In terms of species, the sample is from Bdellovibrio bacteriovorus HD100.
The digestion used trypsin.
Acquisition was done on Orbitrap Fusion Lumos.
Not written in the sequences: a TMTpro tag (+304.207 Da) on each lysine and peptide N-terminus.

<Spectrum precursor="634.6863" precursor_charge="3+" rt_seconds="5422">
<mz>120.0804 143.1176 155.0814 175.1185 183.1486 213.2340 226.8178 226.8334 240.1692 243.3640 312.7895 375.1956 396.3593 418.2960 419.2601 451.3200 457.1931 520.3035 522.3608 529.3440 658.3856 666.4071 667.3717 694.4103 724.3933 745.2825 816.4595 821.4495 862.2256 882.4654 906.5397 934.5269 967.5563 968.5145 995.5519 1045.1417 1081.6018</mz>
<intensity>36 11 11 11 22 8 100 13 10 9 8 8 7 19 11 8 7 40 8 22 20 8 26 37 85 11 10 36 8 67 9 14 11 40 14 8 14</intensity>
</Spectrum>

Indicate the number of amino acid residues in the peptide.
Number of residues: 13.

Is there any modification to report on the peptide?
None to report.

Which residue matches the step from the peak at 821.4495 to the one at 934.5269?
Gap of 113.0774 observed, consistent with residue mass 113.0841 for leucine or isoleucine (L/I).

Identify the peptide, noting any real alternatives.
- NTFGPIFYELIQR [0.99]

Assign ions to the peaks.
m/z 724.39: b4
m/z 968.51: y7
m/z 520.30: b2
m/z 821.45: b5
m/z 120.08: imm(F)
m/z 667.37: b3
m/z 529.34: y4
m/z 658.39: y5
m/z 934.53: b6
m/z 1081.60: b7
m/z 419.26: b1
m/z 155.08: internal GP
m/z 175.12: y1
m/z 906.54: a6